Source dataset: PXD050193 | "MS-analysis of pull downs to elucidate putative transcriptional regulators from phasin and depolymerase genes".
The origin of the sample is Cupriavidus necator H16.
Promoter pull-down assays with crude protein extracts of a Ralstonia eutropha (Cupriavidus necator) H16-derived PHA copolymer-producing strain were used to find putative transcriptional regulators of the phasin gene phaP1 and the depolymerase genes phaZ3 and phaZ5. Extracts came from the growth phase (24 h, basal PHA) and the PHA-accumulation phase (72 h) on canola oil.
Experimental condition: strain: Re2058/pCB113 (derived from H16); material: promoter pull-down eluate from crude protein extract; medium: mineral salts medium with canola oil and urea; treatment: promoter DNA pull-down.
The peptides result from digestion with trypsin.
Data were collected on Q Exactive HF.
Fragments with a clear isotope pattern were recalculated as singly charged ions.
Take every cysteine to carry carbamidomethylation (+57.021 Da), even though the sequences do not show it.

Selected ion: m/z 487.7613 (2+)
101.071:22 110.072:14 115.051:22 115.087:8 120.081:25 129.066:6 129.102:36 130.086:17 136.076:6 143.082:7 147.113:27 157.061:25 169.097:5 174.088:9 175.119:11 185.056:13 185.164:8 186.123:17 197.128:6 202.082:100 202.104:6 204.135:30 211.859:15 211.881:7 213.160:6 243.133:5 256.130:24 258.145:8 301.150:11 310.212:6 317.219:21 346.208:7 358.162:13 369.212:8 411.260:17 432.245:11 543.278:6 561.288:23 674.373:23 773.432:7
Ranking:
* SNVIEN[Deamidated]LGK, probability 99%
Modifications: deamidation on N6
Chemical formula: C41H71N11O16
Calculated monoisotopic mass: 973.5080 Da
Error: +0.0 ppm
Intensity explained: 59%
Protein: Trigger factor (tig, Q0KBK5)
Position in protein: 2-10
Order not shown by the fragments: S1-N2
Peak labels: 129.10 [y1-18], 130.09 [y1-17], 147.11 [y1], 174.09 [a2], 185.06 [b2-17], 185.16 [internal-VI-28], 186.12 [y2-18], 202.08 [b2], 204.14 [y2], 213.16 [internal-VI], 243.13 [internal-IE], 301.15 [b3], 317.22 [y3], 358.16 [internal-IEN[Deamidated]], 432.25 [y4], 543.28 [b5], 561.29 [y5], 674.37 [y6]